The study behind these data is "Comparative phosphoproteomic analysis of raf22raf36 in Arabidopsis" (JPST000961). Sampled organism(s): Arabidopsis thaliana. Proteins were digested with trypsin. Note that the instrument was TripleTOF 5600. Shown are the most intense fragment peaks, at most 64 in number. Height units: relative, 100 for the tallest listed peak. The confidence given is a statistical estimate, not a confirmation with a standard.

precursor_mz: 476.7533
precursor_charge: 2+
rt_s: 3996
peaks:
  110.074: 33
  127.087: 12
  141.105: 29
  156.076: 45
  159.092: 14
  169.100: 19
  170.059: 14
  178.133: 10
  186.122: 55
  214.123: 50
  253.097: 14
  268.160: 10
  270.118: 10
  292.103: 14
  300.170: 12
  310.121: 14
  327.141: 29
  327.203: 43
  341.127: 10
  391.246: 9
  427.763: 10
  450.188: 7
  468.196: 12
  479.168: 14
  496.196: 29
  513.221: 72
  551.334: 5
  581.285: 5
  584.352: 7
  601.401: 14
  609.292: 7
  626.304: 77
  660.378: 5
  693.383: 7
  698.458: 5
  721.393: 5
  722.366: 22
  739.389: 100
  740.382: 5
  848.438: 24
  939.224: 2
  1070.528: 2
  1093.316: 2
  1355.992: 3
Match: NVIIWGNH - almost certain, 99%
Modified residues: none | Monoisotopic mass: 951.4926 Da | Mass error: -0.6 ppm | Explained intensity: 57% | Bonds covered: 6 of 7 | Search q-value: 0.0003 | Residues the ladder does not order: N1-V2
Peaks accounted for:
m/z 156.076: y1 +H
m/z 270.118: y2 +N
m/z 327.141: y3 +G
m/z 513.221: y4 +W
m/z 626.304: y5 +I
m/z 739.389: y6 +I
m/z 327.203: b3 +NVI
m/z 496.196: y4-NH3
m/z 722.366: y6-NH3
m/z 186.122: a2
m/z 300.170: int(IW)
m/z 159.092: W immonium